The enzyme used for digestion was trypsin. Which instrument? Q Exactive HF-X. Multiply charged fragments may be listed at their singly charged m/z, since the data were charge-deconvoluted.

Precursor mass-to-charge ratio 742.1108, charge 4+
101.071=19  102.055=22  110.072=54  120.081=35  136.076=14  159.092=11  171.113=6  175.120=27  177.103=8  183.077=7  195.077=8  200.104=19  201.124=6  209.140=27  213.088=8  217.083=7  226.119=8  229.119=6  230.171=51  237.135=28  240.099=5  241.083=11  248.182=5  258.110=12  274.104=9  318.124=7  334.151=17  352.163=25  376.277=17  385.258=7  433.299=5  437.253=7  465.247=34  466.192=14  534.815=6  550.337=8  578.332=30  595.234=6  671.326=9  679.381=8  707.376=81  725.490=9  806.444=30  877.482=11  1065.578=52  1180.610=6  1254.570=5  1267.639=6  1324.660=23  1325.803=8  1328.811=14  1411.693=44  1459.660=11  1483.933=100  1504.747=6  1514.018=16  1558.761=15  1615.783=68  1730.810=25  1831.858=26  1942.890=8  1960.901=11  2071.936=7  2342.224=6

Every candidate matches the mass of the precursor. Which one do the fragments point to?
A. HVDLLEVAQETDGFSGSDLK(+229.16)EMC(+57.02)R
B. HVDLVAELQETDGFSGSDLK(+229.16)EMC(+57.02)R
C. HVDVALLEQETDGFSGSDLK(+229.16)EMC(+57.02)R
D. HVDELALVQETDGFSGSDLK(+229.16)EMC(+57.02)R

(A)
Per candidate, the matched b and y ions number 20 for A, 17 for B, 17 for C and 16 for D.

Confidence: 0.99
Ions assigned:
m/z 707.376: b6
m/z 1615.783: y12
m/z 110.072: imm(H)
m/z 1065.578: y6
m/z 230.171: whole tag
m/z 1411.693: y10
m/z 120.081: imm(F)
m/z 465.247: b4
m/z 578.332: b5
m/z 806.444: b7
m/z 237.135: b2
m/z 209.140: a2
m/z 175.120: y1
m/z 1831.858: y14
m/z 352.163: b3
m/z 1730.810: y13
m/z 1324.660: y9
m/z 102.055: imm(E)
m/z 200.104: internal AQ
m/z 101.071: imm(Q)
m/z 334.151: b3-H2O
m/z 1558.761: y11
m/z 466.192: y3
m/z 258.110: internal QE
m/z 1960.901: y15
m/z 877.482: b8
m/z 274.104: internal TDG
m/z 550.337: a5
m/z 1942.890: y15-H2O
m/z 679.381: a6
m/z 437.253: a4
m/z 2071.936: y16-NH3
m/z 217.083: internal TD
m/z 318.124: y2-NH3
m/z 1267.639: y8
m/z 1180.610: y7
m/z 201.124: internal DL-CO
m/z 229.119: internal DL
m/z 171.113: internal VA
m/z 595.234: y4
m/z 240.099: internal QE-H2O